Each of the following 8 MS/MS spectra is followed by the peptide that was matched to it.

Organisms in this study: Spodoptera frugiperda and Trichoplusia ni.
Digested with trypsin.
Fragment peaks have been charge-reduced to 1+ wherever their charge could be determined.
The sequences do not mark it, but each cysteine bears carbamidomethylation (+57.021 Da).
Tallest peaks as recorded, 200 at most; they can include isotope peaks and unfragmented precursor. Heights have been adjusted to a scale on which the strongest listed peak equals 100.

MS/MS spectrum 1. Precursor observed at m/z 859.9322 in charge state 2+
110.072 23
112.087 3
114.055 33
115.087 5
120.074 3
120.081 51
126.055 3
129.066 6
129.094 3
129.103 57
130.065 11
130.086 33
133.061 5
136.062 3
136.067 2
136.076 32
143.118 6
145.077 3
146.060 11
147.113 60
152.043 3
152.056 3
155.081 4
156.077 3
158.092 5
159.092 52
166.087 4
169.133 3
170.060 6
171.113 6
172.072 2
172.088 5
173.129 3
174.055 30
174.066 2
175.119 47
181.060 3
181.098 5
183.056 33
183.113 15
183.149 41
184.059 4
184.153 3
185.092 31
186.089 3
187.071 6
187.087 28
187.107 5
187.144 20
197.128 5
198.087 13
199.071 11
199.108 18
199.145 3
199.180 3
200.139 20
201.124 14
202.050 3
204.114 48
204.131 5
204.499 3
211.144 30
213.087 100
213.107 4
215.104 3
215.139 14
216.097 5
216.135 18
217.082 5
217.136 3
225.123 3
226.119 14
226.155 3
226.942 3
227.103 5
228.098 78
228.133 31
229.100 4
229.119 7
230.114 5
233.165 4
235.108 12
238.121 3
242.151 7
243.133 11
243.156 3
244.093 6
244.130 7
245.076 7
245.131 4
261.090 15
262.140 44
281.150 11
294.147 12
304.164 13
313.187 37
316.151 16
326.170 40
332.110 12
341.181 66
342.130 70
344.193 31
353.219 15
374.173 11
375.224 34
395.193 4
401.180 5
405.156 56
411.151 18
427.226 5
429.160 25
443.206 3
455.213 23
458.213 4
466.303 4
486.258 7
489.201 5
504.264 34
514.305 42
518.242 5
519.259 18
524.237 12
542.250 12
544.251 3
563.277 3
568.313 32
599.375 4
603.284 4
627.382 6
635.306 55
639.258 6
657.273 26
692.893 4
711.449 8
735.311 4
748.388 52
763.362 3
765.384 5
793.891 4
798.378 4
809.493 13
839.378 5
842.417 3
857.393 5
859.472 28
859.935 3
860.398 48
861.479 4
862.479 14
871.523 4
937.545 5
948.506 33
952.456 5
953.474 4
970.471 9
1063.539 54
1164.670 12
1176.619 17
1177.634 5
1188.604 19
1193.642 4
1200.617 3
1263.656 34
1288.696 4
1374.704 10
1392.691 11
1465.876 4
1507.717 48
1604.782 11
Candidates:
1. LPDESLDSLLMELDK at M+1, confident
Peak identities: 129.10 = y1-H2O, 130.09 = y1-NH3, 147.11 = y1, 183.15 = a2, 184.15 = a2 M+1, 211.14 = b2, 244.13 = y2-H2O, 262.14 = y2, 316.15 = internal-SLD, 326.17 = b3, 332.11 = internal-DES, 342.13 = internal-PDE, 374.17 = internal-LME, 375.22 = y3, 429.16 = internal-PDES, 455.21 = b4, 486.26 = y4-H2O, 489.20 = internal-MELD, 504.26 = y4, 524.24 = b5-H2O, 542.25 = b5, 635.31 = y5, 657.27 = internal-PDESLD, 748.39 = y6, 793.89 = y14-H2O++, 839.38 = b8-H2O, 857.39 = b8, 948.51 = y8, 952.46 = b9-H2O, 970.47 = b9, 1063.54 = y9, 1176.62 = y10, 1263.66 = y11, 1392.69 = y12, 1507.72 = y13, 1604.78 = y14

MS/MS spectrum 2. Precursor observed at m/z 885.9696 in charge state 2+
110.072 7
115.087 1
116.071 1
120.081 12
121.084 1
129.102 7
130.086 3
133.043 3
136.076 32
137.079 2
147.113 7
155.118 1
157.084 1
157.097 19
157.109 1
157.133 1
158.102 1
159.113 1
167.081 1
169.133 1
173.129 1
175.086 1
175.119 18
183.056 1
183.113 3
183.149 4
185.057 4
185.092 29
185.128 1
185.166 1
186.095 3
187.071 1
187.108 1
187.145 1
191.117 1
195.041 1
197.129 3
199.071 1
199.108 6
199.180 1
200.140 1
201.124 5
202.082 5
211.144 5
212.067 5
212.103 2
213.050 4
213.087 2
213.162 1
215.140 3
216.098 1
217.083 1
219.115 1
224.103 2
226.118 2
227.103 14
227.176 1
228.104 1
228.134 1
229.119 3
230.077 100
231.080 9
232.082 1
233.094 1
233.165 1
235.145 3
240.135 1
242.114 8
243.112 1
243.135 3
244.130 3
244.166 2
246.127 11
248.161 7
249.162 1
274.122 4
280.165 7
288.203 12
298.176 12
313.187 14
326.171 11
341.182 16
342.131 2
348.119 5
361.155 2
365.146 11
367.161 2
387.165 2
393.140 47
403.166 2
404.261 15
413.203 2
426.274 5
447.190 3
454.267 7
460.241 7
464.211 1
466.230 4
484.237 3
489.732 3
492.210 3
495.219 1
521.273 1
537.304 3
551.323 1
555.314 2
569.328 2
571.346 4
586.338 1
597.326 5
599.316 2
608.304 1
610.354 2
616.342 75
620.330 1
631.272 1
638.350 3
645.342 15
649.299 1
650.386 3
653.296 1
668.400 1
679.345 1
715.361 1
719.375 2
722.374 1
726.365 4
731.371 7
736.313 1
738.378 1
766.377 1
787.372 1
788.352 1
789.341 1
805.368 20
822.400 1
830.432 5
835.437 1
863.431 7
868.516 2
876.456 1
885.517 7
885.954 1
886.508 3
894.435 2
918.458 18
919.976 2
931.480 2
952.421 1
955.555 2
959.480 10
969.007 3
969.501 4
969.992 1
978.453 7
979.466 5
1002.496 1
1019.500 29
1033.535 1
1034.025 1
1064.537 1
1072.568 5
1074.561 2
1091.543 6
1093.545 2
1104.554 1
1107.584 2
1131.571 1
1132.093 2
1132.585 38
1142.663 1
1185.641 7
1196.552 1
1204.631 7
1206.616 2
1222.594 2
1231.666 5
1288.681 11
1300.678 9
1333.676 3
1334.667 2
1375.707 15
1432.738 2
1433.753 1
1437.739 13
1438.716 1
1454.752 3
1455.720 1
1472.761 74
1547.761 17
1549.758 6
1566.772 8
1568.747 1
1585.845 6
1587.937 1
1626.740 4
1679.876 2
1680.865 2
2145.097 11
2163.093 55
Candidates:
1. SPLPSGVLTLCPMEIR at M+1, confident
Peak identities: 133.04 = C(cam) immonium, 157.10 = a2, 157.11 = y1-H2O, 158.10 = a2 M+1, 167.08 = b2-H2O, 175.12 = y1, 185.09 = b2, 186.10 = b2 M+1, 224.10 = internal-PSG-H2O, 226.12 = internal-SGV-H2O, 242.11 = internal-PSG, 244.13 = internal-SGV, 280.17 = b3-H2O, 288.20 = y2, 298.18 = b3, 341.18 = internal-PSGV, 454.27 = internal-PSGVL, 521.27 = b6-H2O, 551.32 = internal-PLPSGV, 555.31 = internal-PSGVLT, 610.35 = a7, 638.35 = b7, 645.34 = y5, 805.37 = y6, 876.46 = parent-H2O++, 918.46 = y7, 1019.50 = y8, 1107.58 = b11-H2O, 1132.59 = y9, 1204.63 = b12-H2O, 1231.67 = y10, 1288.68 = y11, 1375.71 = y12, 1454.75 = y13-H2O, 1472.76 = y13, 1585.85 = y14

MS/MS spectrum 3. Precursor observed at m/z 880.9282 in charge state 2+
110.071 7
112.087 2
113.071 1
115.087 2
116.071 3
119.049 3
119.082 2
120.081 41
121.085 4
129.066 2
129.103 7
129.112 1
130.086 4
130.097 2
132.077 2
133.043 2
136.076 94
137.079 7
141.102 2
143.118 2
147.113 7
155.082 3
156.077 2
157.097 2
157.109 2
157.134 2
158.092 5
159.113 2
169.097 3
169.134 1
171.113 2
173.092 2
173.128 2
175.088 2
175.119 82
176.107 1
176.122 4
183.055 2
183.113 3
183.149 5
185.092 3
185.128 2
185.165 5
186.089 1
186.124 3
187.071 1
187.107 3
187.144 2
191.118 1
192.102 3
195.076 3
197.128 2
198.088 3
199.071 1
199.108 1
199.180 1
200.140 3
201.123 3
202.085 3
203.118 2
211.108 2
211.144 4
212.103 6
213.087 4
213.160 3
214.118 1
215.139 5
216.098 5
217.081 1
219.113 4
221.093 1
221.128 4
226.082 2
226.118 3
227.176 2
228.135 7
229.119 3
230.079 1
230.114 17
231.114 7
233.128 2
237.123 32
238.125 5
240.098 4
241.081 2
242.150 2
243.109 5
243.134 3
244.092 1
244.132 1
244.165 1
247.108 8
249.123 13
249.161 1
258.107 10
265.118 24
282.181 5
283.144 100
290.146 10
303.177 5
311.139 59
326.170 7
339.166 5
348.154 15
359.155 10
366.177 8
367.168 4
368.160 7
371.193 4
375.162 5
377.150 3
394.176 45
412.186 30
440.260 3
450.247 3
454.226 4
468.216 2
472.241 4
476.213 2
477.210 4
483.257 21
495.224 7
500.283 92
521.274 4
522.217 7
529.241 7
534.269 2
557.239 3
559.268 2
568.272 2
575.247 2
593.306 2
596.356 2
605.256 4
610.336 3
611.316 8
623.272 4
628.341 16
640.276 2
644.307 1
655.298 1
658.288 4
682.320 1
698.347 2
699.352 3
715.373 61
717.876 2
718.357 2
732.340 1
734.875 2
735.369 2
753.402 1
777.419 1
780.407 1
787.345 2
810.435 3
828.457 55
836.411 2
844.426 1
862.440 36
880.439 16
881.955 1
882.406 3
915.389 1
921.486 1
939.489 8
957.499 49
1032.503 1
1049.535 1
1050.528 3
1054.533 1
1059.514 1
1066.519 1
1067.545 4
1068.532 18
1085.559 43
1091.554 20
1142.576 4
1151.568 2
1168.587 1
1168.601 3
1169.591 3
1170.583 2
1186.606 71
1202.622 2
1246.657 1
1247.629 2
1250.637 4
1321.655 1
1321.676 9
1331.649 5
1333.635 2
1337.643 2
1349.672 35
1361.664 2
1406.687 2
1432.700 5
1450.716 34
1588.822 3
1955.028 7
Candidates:
1. YFTYTQELSQPLDR, confident
Peak identities: 112.09 = R-NH3 immonium, 120.08 = F immonium, 121.09 = F immonium M+1, 129.11 = R immonium, 136.08 = Y immonium, 137.08 = Y immonium M+1, 157.11 = y1-H2O, 158.09 = y1-NH3, 173.13 = internal-LS-CO, 175.12 = y1, 176.12 = y1 M+1, 183.11 = internal-LS-H2O, 183.15 = internal-PL-CO, 198.09 = internal-SQ-H2O, 201.12 = internal-LS, 211.14 = internal-PL, 212.10 = internal-TQ-H2O, 215.14 = internal-EL-CO, 216.10 = internal-SQ, 221.13 = internal-FT-CO, 226.12 = internal-QP, 229.12 = internal-LD, 230.11 = internal-TQ, 231.11 = internal-FT-H2O, 237.12 = internal-TY-CO, 238.13 = internal-TY-CO M+1, 240.10 = internal-QE-H2O, 243.13 = internal-EL, 247.11 = internal-TY-H2O, 249.12 = internal-FT, 258.11 = internal-QE, 265.12 = internal-TY, 283.14 = a2, 290.15 = y2, 311.14 = b2, 326.17 = internal-PLD, 359.16 = internal-TQE, 371.19 = internal-QEL, 394.18 = b3-H2O, 412.19 = b3, 454.23 = internal-QPLD, 472.24 = internal-TQEL, 483.26 = y4-NH3, 500.28 = y4, 522.22 = internal-YTQE, 557.24 = b4-H2O, 575.25 = b4, 610.34 = y5-H2O, 611.32 = y5-NH3, 628.34 = y5, 658.29 = b5-H2O, 698.35 = y6-NH3, 715.37 = y6, 828.46 = y7, 915.39 = b7-H2O, 939.49 = y8-H2O, 957.50 = y8, 1067.55 = y9-H2O, 1068.53 = y9-NH3, 1085.56 = y9, 1168.60 = y10-H2O, 1186.61 = y10, 1331.65 = y11-H2O, 1349.67 = y11, 1432.70 = y12-H2O, 1450.72 = y12

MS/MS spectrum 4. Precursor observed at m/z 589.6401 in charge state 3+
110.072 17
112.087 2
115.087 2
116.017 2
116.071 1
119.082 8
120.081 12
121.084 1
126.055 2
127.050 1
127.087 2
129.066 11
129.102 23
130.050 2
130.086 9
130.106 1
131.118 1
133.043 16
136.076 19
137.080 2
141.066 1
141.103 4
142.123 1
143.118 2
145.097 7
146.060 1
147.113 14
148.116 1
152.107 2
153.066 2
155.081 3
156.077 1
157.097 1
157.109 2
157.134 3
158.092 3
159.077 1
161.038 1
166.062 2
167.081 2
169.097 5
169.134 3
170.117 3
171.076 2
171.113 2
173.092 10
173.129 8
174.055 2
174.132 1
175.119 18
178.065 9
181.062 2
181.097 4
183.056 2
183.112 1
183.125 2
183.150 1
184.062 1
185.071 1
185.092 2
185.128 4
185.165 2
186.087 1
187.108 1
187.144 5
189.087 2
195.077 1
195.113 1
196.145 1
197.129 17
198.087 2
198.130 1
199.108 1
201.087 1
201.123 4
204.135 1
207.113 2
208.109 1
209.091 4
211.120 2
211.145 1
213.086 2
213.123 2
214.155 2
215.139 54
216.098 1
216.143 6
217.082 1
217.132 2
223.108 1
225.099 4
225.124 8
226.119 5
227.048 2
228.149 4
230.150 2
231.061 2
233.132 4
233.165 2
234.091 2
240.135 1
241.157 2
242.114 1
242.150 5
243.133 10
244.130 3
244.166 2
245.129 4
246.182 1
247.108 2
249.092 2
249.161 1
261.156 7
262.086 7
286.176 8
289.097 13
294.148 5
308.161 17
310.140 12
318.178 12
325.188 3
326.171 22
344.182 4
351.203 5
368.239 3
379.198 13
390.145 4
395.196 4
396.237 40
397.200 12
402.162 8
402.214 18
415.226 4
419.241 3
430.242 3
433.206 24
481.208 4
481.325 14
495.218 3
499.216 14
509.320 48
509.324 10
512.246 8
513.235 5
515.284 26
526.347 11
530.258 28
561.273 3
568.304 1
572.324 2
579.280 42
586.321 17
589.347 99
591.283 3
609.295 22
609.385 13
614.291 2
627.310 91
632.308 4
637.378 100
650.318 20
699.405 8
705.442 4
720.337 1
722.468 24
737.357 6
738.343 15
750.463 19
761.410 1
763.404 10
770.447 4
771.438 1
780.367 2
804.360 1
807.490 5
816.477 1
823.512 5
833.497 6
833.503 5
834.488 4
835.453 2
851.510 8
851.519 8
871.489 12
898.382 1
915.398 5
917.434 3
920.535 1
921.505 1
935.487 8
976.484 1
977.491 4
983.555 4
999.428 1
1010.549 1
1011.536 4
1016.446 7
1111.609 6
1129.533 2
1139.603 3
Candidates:
1. RAPALQITCQPPN[Deamidated]GNK at M+1, probable
Peak identities: 112.09 = R-NH3 immonium, 129.10 = y1-H2O, 130.09 = y1-NH3, 130.11 = y1-H2O M+1, 133.04 = C(cam) immonium, 147.11 = y1, 148.12 = y1 M+1, 211.12 = b2-NH3, 228.15 = b2, 240.14 = internal-APA, 244.13 = y2-NH3, 261.16 = y2, 310.14 = internal-PPN[Deamidated], 318.18 = y3, 368.24 = a4, 390.15 = internal-TCQ, 396.24 = b4, 433.21 = y4, 481.21 = internal-PPN[Deamidated]GN, 481.33 = a5, 509.32 = b5, 513.24 = y5-NH3, 530.26 = y5, 609.39 = a6, 627.31 = y6, 637.38 = b6, 722.47 = a7, 738.34 = y7-NH3, 750.46 = b7, 823.51 = a8, 833.50 = b8-H2O, 834.49 = b8-NH3, 851.51 = b8, 915.40 = y8, 999.43 = y9-NH3, 1011.54 = b9, 1016.45 = y9, 1111.61 = a10, 1129.53 = y10, 1139.60 = b10

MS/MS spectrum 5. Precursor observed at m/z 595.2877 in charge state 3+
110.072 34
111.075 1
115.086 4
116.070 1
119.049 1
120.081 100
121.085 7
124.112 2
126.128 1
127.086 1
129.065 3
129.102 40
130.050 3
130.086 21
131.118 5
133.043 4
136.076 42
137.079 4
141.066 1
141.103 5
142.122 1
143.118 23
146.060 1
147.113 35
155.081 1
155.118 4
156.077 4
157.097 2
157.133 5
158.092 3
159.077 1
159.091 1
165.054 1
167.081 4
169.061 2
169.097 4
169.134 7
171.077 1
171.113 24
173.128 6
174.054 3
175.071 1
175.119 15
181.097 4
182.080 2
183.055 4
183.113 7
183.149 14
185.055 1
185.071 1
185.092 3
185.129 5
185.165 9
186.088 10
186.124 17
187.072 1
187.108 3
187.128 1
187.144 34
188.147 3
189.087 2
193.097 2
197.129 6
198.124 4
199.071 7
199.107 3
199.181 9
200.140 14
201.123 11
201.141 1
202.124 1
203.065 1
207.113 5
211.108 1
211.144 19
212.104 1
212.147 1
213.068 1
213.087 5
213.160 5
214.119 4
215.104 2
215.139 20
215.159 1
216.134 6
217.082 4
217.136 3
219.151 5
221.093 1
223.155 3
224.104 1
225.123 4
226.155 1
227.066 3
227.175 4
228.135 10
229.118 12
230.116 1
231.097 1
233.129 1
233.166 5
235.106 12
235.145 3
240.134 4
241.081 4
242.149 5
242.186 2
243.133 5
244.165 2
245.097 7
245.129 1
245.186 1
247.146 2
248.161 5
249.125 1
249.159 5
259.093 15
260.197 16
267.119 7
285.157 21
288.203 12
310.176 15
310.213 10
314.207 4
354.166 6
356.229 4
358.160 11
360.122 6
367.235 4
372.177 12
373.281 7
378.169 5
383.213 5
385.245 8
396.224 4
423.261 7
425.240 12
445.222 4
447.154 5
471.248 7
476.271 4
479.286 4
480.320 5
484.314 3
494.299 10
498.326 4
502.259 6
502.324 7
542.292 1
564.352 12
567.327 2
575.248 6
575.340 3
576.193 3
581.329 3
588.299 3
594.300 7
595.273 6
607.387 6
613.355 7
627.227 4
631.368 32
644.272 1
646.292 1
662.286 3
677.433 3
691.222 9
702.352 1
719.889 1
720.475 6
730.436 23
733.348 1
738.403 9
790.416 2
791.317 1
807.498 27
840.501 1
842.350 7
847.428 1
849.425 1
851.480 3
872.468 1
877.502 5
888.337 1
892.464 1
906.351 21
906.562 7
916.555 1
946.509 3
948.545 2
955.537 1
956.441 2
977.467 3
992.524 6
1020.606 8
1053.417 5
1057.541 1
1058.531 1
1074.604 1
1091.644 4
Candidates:
1. KSPM[Oxidation]DSEDFVEELIK at M+1, probable
Peak identities: 120.08 = F immonium, 121.09 = F immonium M+1, 129.10 = y1-H2O, 130.09 = y1-NH3, 147.11 = y1, 157.10 = b3++, 187.14 = y3++, 198.12 = b2-H2O, 199.11 = b2-NH3, 216.13 = b2, 242.19 = y2-H2O, 260.20 = y2, 354.17 = internal-EEL-H2O, 358.16 = internal-VEE, 360.12 = internal-PM[Oxidation]D, 372.18 = internal-EEL, 373.28 = y3, 396.22 = b4-CH4SO, 447.15 = internal-SPM[Oxidation]D, 471.25 = internal-VEEL, 484.31 = y4-H2O, 502.32 = y4, 575.25 = b5, 576.19 = internal-PM[Oxidation]DSE, 613.36 = y5-H2O, 631.37 = y5, 644.27 = b6-H2O, 662.29 = b6, 691.22 = internal-PM[Oxidation]DSED, 730.44 = y6, 791.32 = b7, 842.35 = b8-CH4SO, 877.50 = y7, 888.34 = b8-H2O, 906.35 = b8, 992.52 = y8, 1053.42 = b9

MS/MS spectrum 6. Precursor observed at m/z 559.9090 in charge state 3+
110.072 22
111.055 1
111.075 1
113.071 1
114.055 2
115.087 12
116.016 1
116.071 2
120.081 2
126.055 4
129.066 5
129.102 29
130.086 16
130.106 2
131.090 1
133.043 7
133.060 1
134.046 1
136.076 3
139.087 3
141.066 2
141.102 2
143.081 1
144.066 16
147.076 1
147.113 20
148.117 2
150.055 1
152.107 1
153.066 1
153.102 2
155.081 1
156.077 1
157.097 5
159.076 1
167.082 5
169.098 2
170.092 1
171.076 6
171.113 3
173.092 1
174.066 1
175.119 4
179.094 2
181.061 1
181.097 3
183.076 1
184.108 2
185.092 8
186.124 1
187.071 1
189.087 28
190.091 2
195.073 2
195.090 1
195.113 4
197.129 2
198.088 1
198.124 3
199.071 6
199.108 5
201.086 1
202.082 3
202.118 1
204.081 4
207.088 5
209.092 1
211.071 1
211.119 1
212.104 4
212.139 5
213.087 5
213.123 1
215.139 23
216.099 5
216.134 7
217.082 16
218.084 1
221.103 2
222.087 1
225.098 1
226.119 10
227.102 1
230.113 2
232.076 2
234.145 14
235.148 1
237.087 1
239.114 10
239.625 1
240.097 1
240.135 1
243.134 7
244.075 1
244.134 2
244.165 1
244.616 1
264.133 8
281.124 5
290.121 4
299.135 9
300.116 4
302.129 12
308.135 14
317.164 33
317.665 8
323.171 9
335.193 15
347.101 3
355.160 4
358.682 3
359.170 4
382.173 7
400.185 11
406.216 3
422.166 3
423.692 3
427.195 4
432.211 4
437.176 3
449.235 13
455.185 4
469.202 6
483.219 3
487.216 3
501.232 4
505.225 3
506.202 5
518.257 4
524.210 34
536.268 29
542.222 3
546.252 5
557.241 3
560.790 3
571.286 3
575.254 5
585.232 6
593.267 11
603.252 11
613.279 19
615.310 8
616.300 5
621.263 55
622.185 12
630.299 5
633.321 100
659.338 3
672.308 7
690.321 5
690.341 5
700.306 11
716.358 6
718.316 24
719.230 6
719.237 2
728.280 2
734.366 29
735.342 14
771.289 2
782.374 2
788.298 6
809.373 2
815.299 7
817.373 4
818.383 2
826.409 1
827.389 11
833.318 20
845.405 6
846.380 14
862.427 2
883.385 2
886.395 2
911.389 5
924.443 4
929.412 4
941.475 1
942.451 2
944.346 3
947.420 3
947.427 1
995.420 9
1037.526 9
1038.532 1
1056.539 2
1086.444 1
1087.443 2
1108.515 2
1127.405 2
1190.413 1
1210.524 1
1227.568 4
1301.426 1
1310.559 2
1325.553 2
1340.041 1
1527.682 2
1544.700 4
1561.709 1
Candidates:
1. DTTHS[Phospho]PPQTPSNTSK, probable
Peak identities: 110.07 = H immonium, 111.08 = H immonium M+1, 129.10 = y1-H2O, 130.09 = y1-NH3, 130.11 = y1-H2O M+1, 131.09 = y1-NH3 M+1, 147.11 = y1, 148.12 = y1 M+1, 157.10 = internal-PS-CO, 167.08 = internal-PS-H2O, 171.11 = internal-TP-CO, 181.10 = internal-TP-H2O, 185.09 = internal-PS, 189.09 = a2, 190.09 = a2 M+1, 195.11 = internal-PP, 198.09 = internal-NT-H2O, 198.12 = internal-PQ-CO, 199.07 = b2-H2O, 199.11 = internal-TP, 202.08 = internal-SN, 202.12 = internal-QT-CO, 211.12 = internal-TH-CO, 212.10 = internal-QT-H2O, 216.10 = internal-NT, 216.13 = y2-H2O, 217.08 = b2, 218.08 = b2 M+1, 221.10 = internal-TH-H2O, 226.12 = internal-PQ, 230.11 = internal-QT, 234.15 = y2, 235.15 = y2 M+1, 239.11 = internal-TH, 281.12 = internal-PSN-H2O, 299.14 = internal-PSN, 300.12 = b3-H2O, 317.16 = y6++, 317.67 = y6++ M+1, 323.17 = internal-PPQ, 335.19 = y3, 358.68 = y7-H2O++, 359.17 = y7-NH3++, 400.19 = internal-TPSN, 423.69 = b8-H3PO4++, 427.20 = a4, 432.21 = y4-NH3, 437.18 = b4-H2O, 449.24 = y4, 455.19 = b4, 487.22 = internal-PSNTS, 518.26 = y5-H2O, 524.21 = b5-H3PO4, 536.27 = y5, 615.31 = y6-H2O, 616.30 = y6-NH3, 621.26 = b6-H3PO4, 622.19 = b5, 633.32 = y6, 716.36 = y7-H2O, 718.32 = b7-H3PO4, 719.24 = b6, 734.37 = y7, 845.41 = y8-NH3, 846.38 = b8-H3PO4, 862.43 = y8, 941.48 = y9-H2O, 942.45 = y9-NH3, 944.35 = b8, 947.42 = b9-H3PO4, 1056.54 = y10

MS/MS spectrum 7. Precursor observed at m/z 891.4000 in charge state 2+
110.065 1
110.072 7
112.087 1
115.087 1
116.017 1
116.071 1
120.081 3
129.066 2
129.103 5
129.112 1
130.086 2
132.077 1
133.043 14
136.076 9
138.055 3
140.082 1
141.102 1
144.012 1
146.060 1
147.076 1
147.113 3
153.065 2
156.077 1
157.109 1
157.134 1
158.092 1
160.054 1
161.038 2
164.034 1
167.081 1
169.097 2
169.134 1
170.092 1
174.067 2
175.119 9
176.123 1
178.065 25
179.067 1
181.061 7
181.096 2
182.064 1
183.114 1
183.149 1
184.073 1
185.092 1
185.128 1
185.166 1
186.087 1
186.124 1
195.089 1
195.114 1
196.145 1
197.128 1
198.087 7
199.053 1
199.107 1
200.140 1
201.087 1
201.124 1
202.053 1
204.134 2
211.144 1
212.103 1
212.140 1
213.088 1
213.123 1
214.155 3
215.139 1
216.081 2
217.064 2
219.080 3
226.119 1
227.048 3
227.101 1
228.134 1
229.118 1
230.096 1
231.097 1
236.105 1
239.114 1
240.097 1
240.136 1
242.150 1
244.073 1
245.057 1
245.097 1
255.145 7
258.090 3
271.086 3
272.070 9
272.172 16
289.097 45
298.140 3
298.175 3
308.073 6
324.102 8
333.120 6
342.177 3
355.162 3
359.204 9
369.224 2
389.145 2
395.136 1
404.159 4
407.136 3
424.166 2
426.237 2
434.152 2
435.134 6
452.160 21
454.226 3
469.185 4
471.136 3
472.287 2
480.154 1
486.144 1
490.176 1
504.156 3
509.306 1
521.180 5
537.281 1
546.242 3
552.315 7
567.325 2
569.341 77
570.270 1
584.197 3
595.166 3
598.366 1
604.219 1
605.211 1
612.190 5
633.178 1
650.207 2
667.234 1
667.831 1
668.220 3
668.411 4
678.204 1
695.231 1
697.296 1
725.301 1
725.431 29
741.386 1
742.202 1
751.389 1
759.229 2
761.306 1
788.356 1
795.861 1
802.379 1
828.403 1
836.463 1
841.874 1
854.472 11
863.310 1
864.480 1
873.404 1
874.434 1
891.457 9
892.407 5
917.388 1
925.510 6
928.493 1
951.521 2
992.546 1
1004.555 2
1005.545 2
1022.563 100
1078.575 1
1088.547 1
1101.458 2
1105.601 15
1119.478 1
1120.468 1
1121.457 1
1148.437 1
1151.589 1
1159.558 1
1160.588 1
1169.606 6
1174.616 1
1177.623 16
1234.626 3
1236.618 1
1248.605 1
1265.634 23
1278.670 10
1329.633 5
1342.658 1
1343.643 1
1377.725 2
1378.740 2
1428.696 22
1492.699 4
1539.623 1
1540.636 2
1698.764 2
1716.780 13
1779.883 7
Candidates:
1. CQYCM[Oxidation]PAEGVPLSPR at M+1, confident
Peak identities: 112.09 = R-NH3 immonium, 133.04 = a1, 136.08 = Y immonium, 141.10 = internal-PA-CO, 157.11 = y1-H2O, 158.09 = y1-NH3, 167.08 = internal-SP-H2O, 169.10 = internal-PA, 169.13 = internal-VP-CO, 175.12 = y1, 176.12 = y1 M+1, 183.11 = internal-LS-H2O, 183.15 = internal-PL-CO, 185.09 = internal-SP, 197.13 = internal-VP, 201.09 = internal-AE, 201.12 = internal-LS, 211.14 = internal-PL, 245.10 = internal-M[Oxidation]P, 255.15 = y2-NH3, 271.09 = b2-H2O, 272.07 = b2-NH3, 272.17 = y2, 289.10 = b2, 298.14 = internal-PAE, 298.18 = internal-PLS, 308.07 = internal-CM[Oxidation], 324.10 = internal-YC, 342.18 = y3-NH3, 355.16 = internal-PAEG, 359.20 = y3, 424.17 = a3, 434.15 = b3-H2O, 435.13 = b3-NH3, 452.16 = b3, 471.14 = internal-YCM[Oxidation], 472.29 = y4, 552.32 = y5-NH3, 569.34 = y5, 584.20 = a4, 595.17 = b4-NH3, 612.19 = b4, 668.41 = y6, 695.23 = b5-CH4SO, 725.43 = y7, 742.20 = b5-NH3, 759.23 = b5, 836.46 = y8-H2O, 854.47 = y8, 925.51 = y9, 1004.56 = y10-H2O, 1005.55 = y10-NH3, 1022.56 = y10, 1105.60 = y11-CH4SO, 1151.59 = y11-H2O, 1169.61 = y11, 1265.63 = y12-CH4SO, 1329.63 = y12, 1428.70 = y13-CH4SO, 1492.70 = y13

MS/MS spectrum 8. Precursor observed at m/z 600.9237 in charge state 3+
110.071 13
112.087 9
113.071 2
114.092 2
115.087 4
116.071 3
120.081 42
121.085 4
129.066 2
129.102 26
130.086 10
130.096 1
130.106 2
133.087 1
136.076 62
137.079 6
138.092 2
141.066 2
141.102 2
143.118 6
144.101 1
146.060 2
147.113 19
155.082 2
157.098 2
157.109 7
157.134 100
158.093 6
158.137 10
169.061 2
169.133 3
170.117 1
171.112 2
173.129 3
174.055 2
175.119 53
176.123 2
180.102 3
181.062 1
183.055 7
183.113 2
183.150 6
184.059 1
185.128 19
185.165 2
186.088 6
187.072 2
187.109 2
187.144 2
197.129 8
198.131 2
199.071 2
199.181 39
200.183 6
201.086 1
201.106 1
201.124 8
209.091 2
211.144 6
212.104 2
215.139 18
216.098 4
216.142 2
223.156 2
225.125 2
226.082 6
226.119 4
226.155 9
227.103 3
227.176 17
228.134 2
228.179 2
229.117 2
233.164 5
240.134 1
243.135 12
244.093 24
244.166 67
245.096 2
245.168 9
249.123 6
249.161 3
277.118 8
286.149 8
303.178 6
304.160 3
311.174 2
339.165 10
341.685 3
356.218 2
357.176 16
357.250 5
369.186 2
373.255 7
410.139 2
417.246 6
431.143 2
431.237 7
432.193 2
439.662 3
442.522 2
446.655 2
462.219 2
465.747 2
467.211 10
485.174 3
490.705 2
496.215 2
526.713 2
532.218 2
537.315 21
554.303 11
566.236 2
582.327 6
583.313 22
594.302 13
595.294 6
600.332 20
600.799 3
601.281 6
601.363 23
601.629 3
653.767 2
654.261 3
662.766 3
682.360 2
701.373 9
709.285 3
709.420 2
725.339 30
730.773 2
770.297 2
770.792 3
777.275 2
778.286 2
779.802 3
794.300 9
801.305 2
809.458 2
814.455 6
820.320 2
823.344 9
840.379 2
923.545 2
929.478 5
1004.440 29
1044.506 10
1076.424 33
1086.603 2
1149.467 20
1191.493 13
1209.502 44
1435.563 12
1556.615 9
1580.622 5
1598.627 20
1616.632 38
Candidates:
1. AIYEDFLADMYQQR with a calcium ion in place of two protons (+37.947 Da); the site is not settled, probable
Peak identities: 112.09 = R-NH3 immonium, 120.08 = F immonium, 121.09 = F immonium M+1, 136.08 = Y immonium, 137.08 = Y immonium M+1, 157.11 = y1-H2O, 157.13 = a2, 158.09 = y1-NH3, 158.14 = a2 M+1, 175.12 = y1, 176.12 = y1 M+1, 185.13 = b2, 286.15 = y2-NH3, 303.18 = y2, 431.14 = y6-NH3++, 431.24 = y3, 439.66 = y6++, 485.17 = internal-FLAD[Cation:Ca], 594.30 = y4, 653.77 = y10-H2O++, 654.26 = y10-NH3++, 662.77 = y10++, 725.34 = y5, 1076.42 = b9, 1191.49 = y9-H2O, 1209.50 = y9, 1435.56 = y11-H2O, 1598.63 = y12-H2O, 1616.63 = y12